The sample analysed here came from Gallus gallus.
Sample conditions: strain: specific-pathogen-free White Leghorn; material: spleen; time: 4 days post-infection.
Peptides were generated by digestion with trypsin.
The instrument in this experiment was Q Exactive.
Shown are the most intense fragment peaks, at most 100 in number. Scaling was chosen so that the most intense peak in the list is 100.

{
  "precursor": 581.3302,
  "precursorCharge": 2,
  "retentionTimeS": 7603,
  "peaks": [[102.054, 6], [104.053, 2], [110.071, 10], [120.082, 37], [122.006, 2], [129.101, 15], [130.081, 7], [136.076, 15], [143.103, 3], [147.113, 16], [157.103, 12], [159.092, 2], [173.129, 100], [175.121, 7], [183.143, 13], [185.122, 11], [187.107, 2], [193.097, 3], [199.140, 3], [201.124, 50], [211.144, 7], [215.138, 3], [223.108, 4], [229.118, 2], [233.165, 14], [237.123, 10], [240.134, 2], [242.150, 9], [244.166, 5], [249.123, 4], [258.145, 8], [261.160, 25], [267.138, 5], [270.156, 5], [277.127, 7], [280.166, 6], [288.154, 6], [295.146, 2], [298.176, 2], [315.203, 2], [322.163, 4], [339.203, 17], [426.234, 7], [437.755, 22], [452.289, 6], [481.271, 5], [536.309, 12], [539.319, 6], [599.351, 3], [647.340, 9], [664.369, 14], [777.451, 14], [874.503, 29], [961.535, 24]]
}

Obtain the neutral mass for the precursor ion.
M = (m/z − 1.00728) × 2 = 1160.646 Da.

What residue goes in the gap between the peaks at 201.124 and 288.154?
It works out to 87.030, which fits serine (S) (residue mass 87.032).

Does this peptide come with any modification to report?
No modifications to list.

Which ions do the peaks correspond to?
147.113 y1 +K, 536.309 y4 +LFE, 664.369 y5 +Q, 777.451 y6 +L, 874.503 y7 +P, 437.755 y7++, 961.535 y8 +S, 481.271 y8++, 201.124 b2 +SL, 288.154 b3 +S, 129.101 y1-H2O, 258.145 y2-H2O, 647.340 y5-NH3, 173.129 a2, 211.144 PL internal, 233.165 LF-CO internal, 242.150 LQ internal, 261.160 LF internal, 280.166 LSP-H2O internal, 298.176 LSP internal, 339.203 PLQ internal, 426.234 SPLQ internal, 452.289 PLQL internal, 102.054 immonium E, 120.082 immonium F

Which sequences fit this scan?
SLSPLQLFEK (confidence 99%)

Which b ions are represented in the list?
b2 and b3.

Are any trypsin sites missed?
None were missed.

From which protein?
Tryptophan--tRNA ligase, cytoplasmic (WARS, E1C2Z5), residues 11 to 20.

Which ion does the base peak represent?
m/z 173.129: a2, the first 2 residues (SL), charge 1+, minus CO.